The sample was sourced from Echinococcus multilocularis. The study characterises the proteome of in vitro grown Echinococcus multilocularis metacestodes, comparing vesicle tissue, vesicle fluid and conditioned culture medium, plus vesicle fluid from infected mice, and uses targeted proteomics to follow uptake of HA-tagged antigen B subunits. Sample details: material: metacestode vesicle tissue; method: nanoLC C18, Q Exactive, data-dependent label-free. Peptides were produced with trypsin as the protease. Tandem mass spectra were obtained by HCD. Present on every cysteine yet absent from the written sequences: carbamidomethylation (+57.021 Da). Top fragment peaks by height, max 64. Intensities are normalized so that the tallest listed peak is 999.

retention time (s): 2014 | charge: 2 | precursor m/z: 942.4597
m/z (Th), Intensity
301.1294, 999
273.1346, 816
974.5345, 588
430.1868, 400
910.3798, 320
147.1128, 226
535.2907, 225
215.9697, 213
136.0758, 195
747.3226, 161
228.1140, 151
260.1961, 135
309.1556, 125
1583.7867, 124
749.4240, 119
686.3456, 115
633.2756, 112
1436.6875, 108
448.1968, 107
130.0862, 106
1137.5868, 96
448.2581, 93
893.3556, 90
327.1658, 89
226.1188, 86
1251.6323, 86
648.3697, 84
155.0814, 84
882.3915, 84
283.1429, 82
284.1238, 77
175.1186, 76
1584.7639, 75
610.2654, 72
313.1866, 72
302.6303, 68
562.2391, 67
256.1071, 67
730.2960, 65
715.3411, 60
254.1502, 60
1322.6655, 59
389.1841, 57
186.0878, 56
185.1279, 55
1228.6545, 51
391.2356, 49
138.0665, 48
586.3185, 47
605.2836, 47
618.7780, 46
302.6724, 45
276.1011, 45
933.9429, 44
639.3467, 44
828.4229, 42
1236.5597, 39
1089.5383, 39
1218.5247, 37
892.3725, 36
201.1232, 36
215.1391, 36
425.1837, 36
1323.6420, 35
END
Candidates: {"HYFNANYPQTLSGMIK": 0.99}
Modified residues: none | Chemical formula: C86H126N22O24S | Mass error: +0.7 ppm | Intensity explained: 79% | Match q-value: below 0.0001 | Source protein: Annexin (EmuJ_000111500, A0A087VYF1) | Species: Echinococcus multilocularis | Measured neutral mass: 1882.905 Da
Fragment ions: 301.1294 = b2, 273.1346 = a2, 974.5345 = y9, 430.1868 = b3-H2O, 910.3798 = b7, 147.1128 = y1, 535.2907 = y5, 136.0758 = imm(Y), 747.3226 = b6, 260.1961 = y2, 309.1556 = internal-PQT-H2O, 1583.7867 = y14, 749.4240 = y7, 633.2756 = b5, 448.1968 = b3, 130.0862 = y1-NH3, 1137.5868 = y10, 448.2581 = y4, 893.3556 = b7-NH3, 327.1658 = internal-PQT, 226.1188 = internal-PQ, 1251.6323 = y11, 648.3697 = y6, 882.3915 = a7, 610.2654 = b10-NH3++, 562.2391 = b4, 730.2960 = b6-NH3, 1322.6655 = y12, 389.1841 = internal-YPQ, 186.0878 = internal-NA, 391.2356 = y3, 605.2836 = a5, 618.7780 = b10++, 276.1011 = internal-SGM, 933.9429 = precursor-NH3++, 1236.5597 = b10, 1218.5247 = b10-H2O, 892.3725 = b7-H2O, 201.1232 = internal-LS, 215.1391 = internal-TL, 425.1837 = internal-YFN